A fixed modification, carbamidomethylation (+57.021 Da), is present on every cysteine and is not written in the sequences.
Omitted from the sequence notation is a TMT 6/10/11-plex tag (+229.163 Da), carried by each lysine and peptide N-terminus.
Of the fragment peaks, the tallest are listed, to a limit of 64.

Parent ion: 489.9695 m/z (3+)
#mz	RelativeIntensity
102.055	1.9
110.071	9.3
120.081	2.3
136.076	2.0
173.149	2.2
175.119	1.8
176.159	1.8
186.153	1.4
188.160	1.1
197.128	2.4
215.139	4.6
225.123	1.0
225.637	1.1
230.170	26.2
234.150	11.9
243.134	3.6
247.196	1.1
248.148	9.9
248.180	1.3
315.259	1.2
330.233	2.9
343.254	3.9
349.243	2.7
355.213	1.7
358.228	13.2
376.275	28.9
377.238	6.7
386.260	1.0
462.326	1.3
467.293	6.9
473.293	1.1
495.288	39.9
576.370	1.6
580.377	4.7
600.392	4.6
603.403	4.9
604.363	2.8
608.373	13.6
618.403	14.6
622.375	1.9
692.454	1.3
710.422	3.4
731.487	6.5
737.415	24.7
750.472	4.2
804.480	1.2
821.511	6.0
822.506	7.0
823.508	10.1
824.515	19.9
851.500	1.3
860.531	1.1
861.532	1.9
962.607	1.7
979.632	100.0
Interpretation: QHLEIELK
Conf.: 99%
Other possibilities: n/a
Modifications: only the fixed ones
Molecular formula: C61[13C]8H116N14[15N]2O18
Calculated mass: 1466.8863 Da
Error: +0.3 ppm
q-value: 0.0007
Protein match: Desmoplakin (DSP, P15924)
Measured neutral mass: 1466.887 Da
Residues the ladder does not order: E6-L7
Assigned peaks: 102.055 (immonium E) | 110.071 (immonium H) | 215.139 (int. LE-CO) | 225.123 (int. LE-H2O) | 230.170 (whole tag) | 243.134 (int. LE) | 248.148 (b2²⁺) | 330.233 (a1) | 358.228 (b1) | 376.275 (y1) | 467.293 (a2) | 495.288 (b2) | 580.377 (a3) | 600.392 (y3-H2O) | 608.373 (b3) | 618.403 (y3) | 731.487 (y4) | 737.415 (b4) | 860.531 (y5)

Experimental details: The sample analysed here came from Homo sapiens. Peptides were generated by digestion with trypsin. For these measurements the instrument was Q Exactive HF-X. Where isotope peaks gave a fragment's charge, it was converted to its singly charged m/z.